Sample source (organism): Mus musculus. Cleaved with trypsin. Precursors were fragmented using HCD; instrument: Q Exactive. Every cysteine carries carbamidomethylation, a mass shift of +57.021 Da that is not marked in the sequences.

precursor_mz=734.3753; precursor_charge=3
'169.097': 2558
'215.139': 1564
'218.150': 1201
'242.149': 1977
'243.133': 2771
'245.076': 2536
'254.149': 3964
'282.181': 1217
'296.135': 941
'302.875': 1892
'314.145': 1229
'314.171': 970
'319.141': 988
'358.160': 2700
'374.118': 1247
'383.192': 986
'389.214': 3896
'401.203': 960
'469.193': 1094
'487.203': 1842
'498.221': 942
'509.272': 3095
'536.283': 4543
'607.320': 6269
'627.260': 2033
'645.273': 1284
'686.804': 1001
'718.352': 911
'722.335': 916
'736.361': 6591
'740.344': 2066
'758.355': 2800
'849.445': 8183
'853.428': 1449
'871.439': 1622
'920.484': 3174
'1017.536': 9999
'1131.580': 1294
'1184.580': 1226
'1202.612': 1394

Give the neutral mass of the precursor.
Neutral mass: 2200.104 Da; formula: (m/z − 1.00728) × 3.

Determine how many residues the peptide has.
It contains 21 residues.

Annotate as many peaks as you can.
internal PA at 169.097 | internal TL at 215.139 | y2 at 218.150 | internal IQ at 242.149 | internal LE at 243.133 | internal ED at 245.076 | b3-18 at 254.149 | internal PAL at 282.181 | internal QAN at 314.145 | internal ALE at 314.171 | internal FGN at 319.141 | internal LED at 358.160 | internal EDQ(+0.98) at 374.118 | b4-18 at 383.192 | y4 at 389.214 | b4 at 401.203 | internal LEDQ(+0.98) at 487.203 | b5-18 at 498.221 | y10(2+) at 509.272 | y5 at 536.283 | y6 at 607.320 | b6-18 at 627.260 | b6 at 645.273 | y7-18 at 718.352 | y7 at 736.361 | b7-18 at 740.344 | b7 at 758.355 | y8 at 849.445 | b8-18 at 853.428 | b8 at 871.439 | y9 at 920.484 | y10 at 1017.536 | y11 at 1131.580 | b11 at 1184.580 | y12 at 1202.612

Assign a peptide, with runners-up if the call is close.
#1 GTLEDQ(+0.98)IIQANPALEAFGNAK (99%)

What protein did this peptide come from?
Myosin-6 (Myh6, Q02566), residues 215 to 235 (other genes whose proteins hold it: 1).

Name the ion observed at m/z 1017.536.
m/z: 1017.536 | Ion: y10 | Description: the last 10 residues (PALEAFGNAK), charge 1+

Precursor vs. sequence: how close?
Calc. m/z 734.3743, error +1.3 ppm.

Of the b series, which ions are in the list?
b4, b6, b7, b8 and b11.